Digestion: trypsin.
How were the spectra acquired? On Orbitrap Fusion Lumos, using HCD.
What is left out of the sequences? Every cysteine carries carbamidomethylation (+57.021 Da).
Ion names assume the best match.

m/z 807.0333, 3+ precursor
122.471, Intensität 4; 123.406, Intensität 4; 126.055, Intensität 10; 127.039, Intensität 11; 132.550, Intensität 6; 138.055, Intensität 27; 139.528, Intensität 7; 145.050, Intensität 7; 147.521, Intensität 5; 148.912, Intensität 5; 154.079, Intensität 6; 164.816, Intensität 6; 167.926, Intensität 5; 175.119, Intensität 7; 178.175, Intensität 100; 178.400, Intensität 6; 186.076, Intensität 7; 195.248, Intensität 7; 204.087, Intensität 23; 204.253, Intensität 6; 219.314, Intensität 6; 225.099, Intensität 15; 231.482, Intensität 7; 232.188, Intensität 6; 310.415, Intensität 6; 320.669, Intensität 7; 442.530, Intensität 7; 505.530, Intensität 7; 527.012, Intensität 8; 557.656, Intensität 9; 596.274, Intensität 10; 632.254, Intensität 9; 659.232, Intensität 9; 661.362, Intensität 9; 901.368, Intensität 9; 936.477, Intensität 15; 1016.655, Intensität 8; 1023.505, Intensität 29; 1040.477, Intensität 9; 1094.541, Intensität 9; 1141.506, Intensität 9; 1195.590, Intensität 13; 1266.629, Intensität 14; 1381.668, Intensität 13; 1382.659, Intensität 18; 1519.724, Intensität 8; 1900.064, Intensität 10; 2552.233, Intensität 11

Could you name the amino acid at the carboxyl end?
It is arginine (R).

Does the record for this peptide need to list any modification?
No modifications to list.

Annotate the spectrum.
| m/z | ion |
|---|---|
| 175.119 | y1 |
| 225.099 | b2 |
| 661.362 | y7 |
| 901.368 | b9 |
| 936.477 | y10 |
| 1023.505 | y11 |
| 1040.477 | y22²⁺ |
| 1094.541 | y12 |
| 1141.506 | y24²⁺ |
| 1195.590 | y13 |
| 1266.629 | y14 |
| 1381.668 | y15 |

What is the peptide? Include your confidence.
HSDSGSDSKHDATASSSTTAAATAR, 0.99

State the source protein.
Protein bassoon (Bsn, O88737, Mus musculus), residues 2644 to 2668.

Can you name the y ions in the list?
y1, y7, y10, y11, y12, y13, y14, y15, y22 and y24.